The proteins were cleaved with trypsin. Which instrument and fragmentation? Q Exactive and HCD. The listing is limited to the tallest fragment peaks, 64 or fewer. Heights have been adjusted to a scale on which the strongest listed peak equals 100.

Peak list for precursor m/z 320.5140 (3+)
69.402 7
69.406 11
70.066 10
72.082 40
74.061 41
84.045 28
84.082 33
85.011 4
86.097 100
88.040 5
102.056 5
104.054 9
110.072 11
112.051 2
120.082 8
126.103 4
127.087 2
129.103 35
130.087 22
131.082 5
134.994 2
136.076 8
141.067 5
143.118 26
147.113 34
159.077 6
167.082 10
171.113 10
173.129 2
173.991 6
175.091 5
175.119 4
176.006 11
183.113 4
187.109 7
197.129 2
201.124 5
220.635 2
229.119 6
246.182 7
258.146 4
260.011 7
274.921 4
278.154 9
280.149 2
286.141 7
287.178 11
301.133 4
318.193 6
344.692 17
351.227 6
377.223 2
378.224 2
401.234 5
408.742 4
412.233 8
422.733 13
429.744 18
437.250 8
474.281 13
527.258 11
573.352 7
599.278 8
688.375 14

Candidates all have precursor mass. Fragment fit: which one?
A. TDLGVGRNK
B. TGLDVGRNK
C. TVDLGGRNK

B

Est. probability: 0.99
Fragment matches: 147.113 y1 | 74.061 y1^2 | 131.082 y2^2 | 474.281 y4 | 573.352 y5 | 287.178 y5^2 | 688.375 y6 | 344.692 y6^2 | 401.234 y7^2 | 429.744 y8^2 | 159.077 b2 | 129.103 y1-H2O | 130.087 y1-NH3 | 141.067 b2-H2O | 143.118 internal GL-CO | 171.113 internal GL | 201.124 internal LD-CO | 229.119 internal LD | 286.141 internal GLD | 72.082 immonium V | 84.082 immonium K-NH3 | 86.097 immonium L/I | 88.040 immonium D